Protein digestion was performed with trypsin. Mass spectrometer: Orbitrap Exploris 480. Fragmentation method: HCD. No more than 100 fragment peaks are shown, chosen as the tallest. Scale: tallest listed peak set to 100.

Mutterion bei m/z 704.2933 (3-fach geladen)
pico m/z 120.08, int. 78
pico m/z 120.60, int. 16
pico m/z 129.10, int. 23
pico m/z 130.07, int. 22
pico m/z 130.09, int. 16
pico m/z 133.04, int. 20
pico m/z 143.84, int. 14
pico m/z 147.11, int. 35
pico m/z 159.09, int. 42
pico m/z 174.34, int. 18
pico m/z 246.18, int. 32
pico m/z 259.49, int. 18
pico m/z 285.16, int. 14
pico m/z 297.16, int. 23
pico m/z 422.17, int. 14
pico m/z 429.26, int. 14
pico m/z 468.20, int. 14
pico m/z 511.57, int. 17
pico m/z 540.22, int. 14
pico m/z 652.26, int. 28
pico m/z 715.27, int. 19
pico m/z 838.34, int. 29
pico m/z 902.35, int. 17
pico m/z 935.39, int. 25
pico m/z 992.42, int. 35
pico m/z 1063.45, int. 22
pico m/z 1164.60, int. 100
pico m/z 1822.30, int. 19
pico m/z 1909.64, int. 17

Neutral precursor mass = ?
2109.858 Da; that is (m/z − 1.00728) times 3.

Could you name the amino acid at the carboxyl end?
K, lysine.

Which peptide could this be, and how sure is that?
EEC[Carbamidomethyl]PAQWFAGPWTEC[Carbamidomethyl]DK (confident)

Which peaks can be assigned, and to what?
immonium F = 120.08, y1-H2O = 129.10, y1-NH3 = 130.09, immonium C(cam) = 133.04, y1 = 147.11, immonium W = 159.09, internal PAQ = 297.16, y3 = 422.17, y7 2+ = 468.20, y5 = 652.26, b6 = 715.27, y6 = 838.34, y7 = 935.39, y8 = 992.42, y9 = 1063.45

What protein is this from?
Hemolin (LOC113507179, A0A7E5WY89), residues 642 to 658.